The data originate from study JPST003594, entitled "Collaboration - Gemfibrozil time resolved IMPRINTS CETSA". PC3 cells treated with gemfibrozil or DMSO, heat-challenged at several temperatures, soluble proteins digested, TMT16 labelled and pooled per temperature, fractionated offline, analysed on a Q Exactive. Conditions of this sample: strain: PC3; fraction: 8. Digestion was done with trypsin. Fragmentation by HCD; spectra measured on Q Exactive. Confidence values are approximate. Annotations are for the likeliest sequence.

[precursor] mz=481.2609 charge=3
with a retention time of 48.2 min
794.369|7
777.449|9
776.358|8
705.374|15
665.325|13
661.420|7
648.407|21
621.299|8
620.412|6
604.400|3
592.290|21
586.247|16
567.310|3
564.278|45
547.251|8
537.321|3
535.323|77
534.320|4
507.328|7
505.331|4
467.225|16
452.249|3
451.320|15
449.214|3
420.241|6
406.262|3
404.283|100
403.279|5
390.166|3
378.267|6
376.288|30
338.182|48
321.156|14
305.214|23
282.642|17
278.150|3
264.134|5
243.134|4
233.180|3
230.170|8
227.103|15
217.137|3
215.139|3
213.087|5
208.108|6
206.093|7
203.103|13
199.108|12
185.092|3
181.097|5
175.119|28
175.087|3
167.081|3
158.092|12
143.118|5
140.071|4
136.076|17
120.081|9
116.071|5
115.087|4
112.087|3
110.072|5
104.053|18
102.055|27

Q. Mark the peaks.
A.
y1 +R: 175.12
y2 +Y: 338.18
y3 +E: 467.23
y4 +P: 564.28
y4²⁺: 282.64
y5 +T: 665.33
y6 +E: 794.37
b1 +[TMTpro]-V: 404.28
b2 +M: 535.32
b3 +L: 648.41
b4 +E: 777.45
y1-NH3: 158.09
y2-NH3: 321.16
y3-H2O: 449.21
y4-NH3: 547.25
y6-H2O: 776.36
a1: 376.29
a2: 507.33
a3: 620.41
int. TP-H2O: 181.10
int. TP: 199.11
int. LE-CO: 215.14
int. PE: 227.10
int. LE: 243.13
int. PEY: 390.17
immonium E: 102.06
immonium M: 104.05
immonium R-NH3: 112.09
immonium Y: 136.08
intact tag: 305.21

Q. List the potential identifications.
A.
* [TMTpro]-VMLETPEYR [0.99]

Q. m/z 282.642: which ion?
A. What appears at m/z 282.642 is y4²⁺, namely the last 4 residues (PEYR), charge 2+.

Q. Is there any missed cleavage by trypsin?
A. The peptide contains none.

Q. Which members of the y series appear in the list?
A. y1, y2, y3, y4, y5 and y6.